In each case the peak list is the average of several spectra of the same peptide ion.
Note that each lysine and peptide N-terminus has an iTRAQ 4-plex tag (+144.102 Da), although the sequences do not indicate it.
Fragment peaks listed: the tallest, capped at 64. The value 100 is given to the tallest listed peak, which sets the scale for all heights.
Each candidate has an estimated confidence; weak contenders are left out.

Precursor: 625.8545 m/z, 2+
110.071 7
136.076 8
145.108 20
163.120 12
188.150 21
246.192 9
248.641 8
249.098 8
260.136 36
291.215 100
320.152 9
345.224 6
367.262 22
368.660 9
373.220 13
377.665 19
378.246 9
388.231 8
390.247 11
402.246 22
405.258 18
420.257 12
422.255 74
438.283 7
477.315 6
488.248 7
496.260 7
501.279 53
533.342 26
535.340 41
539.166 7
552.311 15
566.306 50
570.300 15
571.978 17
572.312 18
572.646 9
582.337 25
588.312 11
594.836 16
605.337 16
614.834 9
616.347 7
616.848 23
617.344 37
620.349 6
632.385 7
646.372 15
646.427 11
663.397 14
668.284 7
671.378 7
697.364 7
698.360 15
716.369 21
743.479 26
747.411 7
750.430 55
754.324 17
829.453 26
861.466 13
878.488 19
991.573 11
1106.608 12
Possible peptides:
* DIQSQIMK (confidence 0.99)
Modifications: only the fixed ones; Elemental formula: C48[13C]6H95N13[15N]2O16S; Calculated mass: 1249.6944 Da; Intensity explained: 52%; Stretches of unproven order: none
Ions assigned:
* 291.215 = y1
* 422.255 = y2
* 750.430 = y5
* 501.279 = b3
* 535.340 = y3
* 617.344 = precursor-17^2
* 260.136 = b1
* 829.453 = b6
* 616.848 = precursor-18^2
* 716.369 = b5
* 145.108 = tag ion
* 878.488 = y6
* 698.360 = b5-18
* 570.300 = b4-18
* 646.372 = y4-17
* 663.397 = y4
* 373.220 = b2
* 861.466 = y6-17
* 588.312 = b4
* 991.573 = y7
* 345.224 = a2

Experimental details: Origin (species): Plasmodium falciparum. MS2 fragmentation method: HCD.